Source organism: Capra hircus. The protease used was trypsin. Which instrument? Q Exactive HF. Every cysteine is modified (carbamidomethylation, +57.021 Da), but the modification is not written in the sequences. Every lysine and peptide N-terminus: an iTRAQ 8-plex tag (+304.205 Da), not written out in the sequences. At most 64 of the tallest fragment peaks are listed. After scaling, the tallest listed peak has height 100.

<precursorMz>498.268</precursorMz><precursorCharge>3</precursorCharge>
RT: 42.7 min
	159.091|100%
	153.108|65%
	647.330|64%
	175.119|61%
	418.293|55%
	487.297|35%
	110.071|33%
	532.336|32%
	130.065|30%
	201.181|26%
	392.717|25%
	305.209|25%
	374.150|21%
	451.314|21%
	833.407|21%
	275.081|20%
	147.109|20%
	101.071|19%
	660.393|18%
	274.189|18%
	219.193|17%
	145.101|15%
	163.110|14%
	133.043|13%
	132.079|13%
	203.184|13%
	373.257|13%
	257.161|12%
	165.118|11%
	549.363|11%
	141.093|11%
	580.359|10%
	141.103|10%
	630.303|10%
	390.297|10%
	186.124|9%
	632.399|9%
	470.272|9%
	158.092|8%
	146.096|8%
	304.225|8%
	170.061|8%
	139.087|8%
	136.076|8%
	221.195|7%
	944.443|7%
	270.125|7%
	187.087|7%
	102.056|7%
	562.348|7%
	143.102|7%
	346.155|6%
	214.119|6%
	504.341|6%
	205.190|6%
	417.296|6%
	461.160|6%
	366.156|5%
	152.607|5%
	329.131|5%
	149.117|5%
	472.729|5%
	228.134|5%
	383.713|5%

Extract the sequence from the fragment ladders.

The precursor m/z of 498.268 at charge 3+ translates to a neutral mass of 1491.782 Da.

Reading the y ions from the C-terminus, with water plus a proton (19.018) as the start:
y1 175.119: +156.101 = R
y2 274.189: +99.070 = V
y3 373.257: +99.068 = V
y4 487.297: +114.040 = N
y5 647.330: +160.033 = C(+57.02)
y6 833.407: +186.077 = W
From the final y ion to the full peptide (MH+): 659.38 = a stretch of undetermined residues

b-ion ladder, read starting at the N-terminus, from a single proton (1.007):
b1 418.293: +417.286 = L/I with the terminal +304.21
b2 532.336: +114.043 = N
b3 660.393: +128.057 = Q

Assigned peptide LNQWCNVVR, theoretical mass 1491.792 Da. These steps cannot tell L from I.

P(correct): 99%
What each peak is: 159.091 (Imm-W); 647.330 (y(5)); 175.119 (y(1)); 418.293 (b(1)); 487.297 (y(4)); 532.336 (b(2)); 374.150 (internal CNV); 833.407 (y(6)); 275.081 (internal CN); 101.071 (Imm-Q); 660.393 (b(3)); 274.189 (y(2)); 133.043 (Imm-C(cam)); 373.257 (y(3)); 257.161 (y(2)-NH3); 630.303 (y(5)-NH3); 390.297 (a(1)); 186.124 (internal NV-CO); 632.399 (a(3)); 470.272 (y(4)-NH3); 158.092 (y(1)-NH3); 944.443 (y(7)-NH3); 214.119 (internal NV); 504.341 (a(2)); 461.160 (internal WCN); 472.729 (y(7)-NH3 2+)